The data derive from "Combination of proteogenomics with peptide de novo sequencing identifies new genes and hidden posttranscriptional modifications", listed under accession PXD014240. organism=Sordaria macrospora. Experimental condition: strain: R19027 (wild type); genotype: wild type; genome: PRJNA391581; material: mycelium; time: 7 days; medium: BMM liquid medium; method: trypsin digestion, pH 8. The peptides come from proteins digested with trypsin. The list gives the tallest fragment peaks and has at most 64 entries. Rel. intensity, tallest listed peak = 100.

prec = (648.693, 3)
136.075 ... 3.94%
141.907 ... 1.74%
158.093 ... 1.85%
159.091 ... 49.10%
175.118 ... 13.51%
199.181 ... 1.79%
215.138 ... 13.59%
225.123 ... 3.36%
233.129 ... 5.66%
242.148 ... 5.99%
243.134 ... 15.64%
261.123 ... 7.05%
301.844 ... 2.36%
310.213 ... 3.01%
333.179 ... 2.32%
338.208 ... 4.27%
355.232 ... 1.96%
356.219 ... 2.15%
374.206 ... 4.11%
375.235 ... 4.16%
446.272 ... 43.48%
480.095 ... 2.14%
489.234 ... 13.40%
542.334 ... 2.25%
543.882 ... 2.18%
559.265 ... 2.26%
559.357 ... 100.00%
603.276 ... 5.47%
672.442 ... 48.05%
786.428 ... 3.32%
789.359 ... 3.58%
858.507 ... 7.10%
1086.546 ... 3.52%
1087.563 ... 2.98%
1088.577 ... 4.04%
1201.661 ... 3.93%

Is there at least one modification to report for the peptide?
No, there is none to report.

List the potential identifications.
ELIQPYLDNWLLASLR - 0.99

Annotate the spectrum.
Y immonium = 136.075, y1-NH3 = 158.093, W immonium = 159.091, y1 = 175.118, a2 = 215.138, b2-H2O = 225.123, internal-PY-CO = 233.129, internal-IQ = 242.148, b2 = 243.134, internal-PY = 261.123, b3-H2O = 338.208, internal-LIQ = 355.232, b3 = 356.219, internal-PYL = 374.206, y3 = 375.235, y4 = 446.272, internal-PYLD = 489.234, y5-NH3 = 542.334, y5 = 559.357, internal-PYLDN = 603.276, y6 = 672.442, internal-PYLDNW = 789.359, b9 = 1086.546